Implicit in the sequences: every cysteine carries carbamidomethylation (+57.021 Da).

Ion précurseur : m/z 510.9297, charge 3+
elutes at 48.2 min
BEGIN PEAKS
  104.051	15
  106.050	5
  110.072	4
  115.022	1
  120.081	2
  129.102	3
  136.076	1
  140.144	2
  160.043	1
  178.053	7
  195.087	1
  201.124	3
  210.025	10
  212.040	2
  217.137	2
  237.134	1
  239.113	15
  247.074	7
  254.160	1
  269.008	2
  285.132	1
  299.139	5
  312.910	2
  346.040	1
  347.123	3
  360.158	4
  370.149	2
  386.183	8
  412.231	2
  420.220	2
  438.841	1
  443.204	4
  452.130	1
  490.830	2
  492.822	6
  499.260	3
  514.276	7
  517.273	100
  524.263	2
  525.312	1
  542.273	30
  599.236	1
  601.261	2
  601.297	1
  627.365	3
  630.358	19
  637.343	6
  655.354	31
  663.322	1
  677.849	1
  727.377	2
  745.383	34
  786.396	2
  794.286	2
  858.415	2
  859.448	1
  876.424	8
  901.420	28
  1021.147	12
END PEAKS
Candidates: {"THFGVLMDLPRSAS": "almost certain, 99%"}
Chemical formula: C67H107N19O20S; Calculated monoisotopic mass: 1529.7660 Da; Bonds covered: 11 of 13; Measured neutral mass: 1529.767 Da; Residues whose order the peaks leave open: T1-H2, R11-S12
Annotation: 517.273 -> y(5); 745.383 -> y(7); 655.354 -> b(6); 542.273 -> b(5); 901.420 -> b(8); 630.358 -> y(6); 104.051 -> Imm-M; 239.113 -> b(2); 876.424 -> y(8); 386.183 -> b(3); 247.074 -> int(MD); 514.276 -> a(5); 637.343 -> b(6)-H2O; 106.050 -> y(1); 443.204 -> b(4); 110.072 -> Imm-H; 360.158 -> int(LMD); 499.260 -> y(5)-H2O; 627.365 -> a(6); 786.396 -> b(7); 120.081 -> Imm-F; 420.220 -> y(4); 412.231 -> int(PRSA); 727.377 -> y(7)-H2O; 524.263 -> b(5)-H2O; 858.415 -> y(8)-H2O; 254.160 -> int(PR); 285.132 -> int(HF); 677.849 -> b(12)^2

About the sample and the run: The origin of the sample is Homo sapiens. Sample conditions: material: blood plasma; extract: acetonitrile precipitation and HLB solid-phase extraction (peptides). Was there a digestion step? No, the peptides were measured without protease treatment. Acquired on Q Exactive.